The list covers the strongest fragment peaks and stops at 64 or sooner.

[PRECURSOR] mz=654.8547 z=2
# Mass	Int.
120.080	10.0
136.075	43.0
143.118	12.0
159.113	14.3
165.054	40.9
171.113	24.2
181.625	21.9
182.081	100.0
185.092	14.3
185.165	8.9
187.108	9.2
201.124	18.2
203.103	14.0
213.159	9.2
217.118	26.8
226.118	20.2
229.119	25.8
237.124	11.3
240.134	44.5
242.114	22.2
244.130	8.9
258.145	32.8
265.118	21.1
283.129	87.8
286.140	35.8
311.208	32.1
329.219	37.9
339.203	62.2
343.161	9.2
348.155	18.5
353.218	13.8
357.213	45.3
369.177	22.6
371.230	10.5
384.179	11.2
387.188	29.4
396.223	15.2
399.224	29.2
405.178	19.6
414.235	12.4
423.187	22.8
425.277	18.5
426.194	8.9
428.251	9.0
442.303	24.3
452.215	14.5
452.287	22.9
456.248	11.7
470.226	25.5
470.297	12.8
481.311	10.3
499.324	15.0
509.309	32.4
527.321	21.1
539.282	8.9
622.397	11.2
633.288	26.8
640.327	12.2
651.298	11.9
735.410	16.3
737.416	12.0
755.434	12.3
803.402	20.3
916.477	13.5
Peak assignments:
mz,ion
136.075,Imm-Y
143.118,a2
159.113,internal SV-28
171.113,b2
182.081,y1
185.092,internal TT-18
185.165,internal VI-28
187.108,internal SV
201.124,internal ID-28
203.103,internal TT
213.159,internal VI
226.118,internal GSV-18
229.119,internal ID
240.134,b3-18
244.130,internal GSV
258.145,b3
265.118,y2-18
283.129,y2
286.140,internal GID
329.219,a4
339.203,b4-18
357.213,b4
384.179,y3
387.188,internal DLGT
399.224,internal IGID
423.187,y4-18
442.303,a5
452.287,b5-18
470.297,b5
499.324,a6
509.309,b6-18
527.321,b6
622.397,b7-18
651.298,y6-18
737.416,b8-18
755.434,b8
Top candidate: LGSVIGIDLGTTY (0.99)
Precursor error: -1.9 ppm
Intensity explained: 66%
Bond coverage: 9 of 12
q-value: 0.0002
Precursor neutral mass: 1307.695 Da
Termini: one end was not made by the enzyme
Order taken from the database: L1-G2, I7-D8, L9-G10

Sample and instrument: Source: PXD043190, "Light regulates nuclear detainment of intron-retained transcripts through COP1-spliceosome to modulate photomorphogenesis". Sample: Arabidopsis thaliana. Conditions of this sample: genotype: DCS2 overexpression (YFP tag); treatment: immunoprecipitation bait DCS2 (YFP tag). Proteins were proteolysed with trypsin. Instrument: Orbitrap Fusion (fragmentation by HCD).